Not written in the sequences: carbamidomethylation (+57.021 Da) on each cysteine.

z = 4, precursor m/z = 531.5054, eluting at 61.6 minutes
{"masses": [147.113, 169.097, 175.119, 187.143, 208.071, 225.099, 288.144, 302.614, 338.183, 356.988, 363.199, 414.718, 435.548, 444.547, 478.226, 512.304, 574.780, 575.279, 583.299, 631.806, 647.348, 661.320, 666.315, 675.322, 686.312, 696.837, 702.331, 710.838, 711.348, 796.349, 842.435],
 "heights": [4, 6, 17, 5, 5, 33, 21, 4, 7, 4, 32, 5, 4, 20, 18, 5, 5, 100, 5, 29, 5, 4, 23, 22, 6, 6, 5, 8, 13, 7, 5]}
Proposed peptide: SHLEHSRPFGNSAQPDSTR [99%]
Modifications: none
Explained intensity: 75%
Backbone bonds with an ion: 10 of 18
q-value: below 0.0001
Organism: Caenorhabditis elegans
Observed mass: 2121.992 Da
Order not shown by the fragments: S1-H2, E4-G10, S17-T18
Matched peaks:
175.119,y1
225.099,b2
288.144,y5²⁺
338.183,b3
363.199,y3
478.226,y4
574.780,b10²⁺
575.279,y5
631.806,b11²⁺
666.315,b12-H2O²⁺
675.322,b12²⁺
686.312,y6-NH3
702.331,b13-NH3²⁺
710.838,b13²⁺

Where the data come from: Origin (species): Caenorhabditis elegans. Experimental condition: material: whole animals, neuronal proteins labelled by TurboID; genotype: pan-neuronal pkc-1(A160E) gain of function; pan-neuronal TurboID; time: young adult; extract: streptavidin-enriched proteins, total peptides. Digest: trypsin. Note that the data were acquired on Q Exactive HF with HCD fragmentation.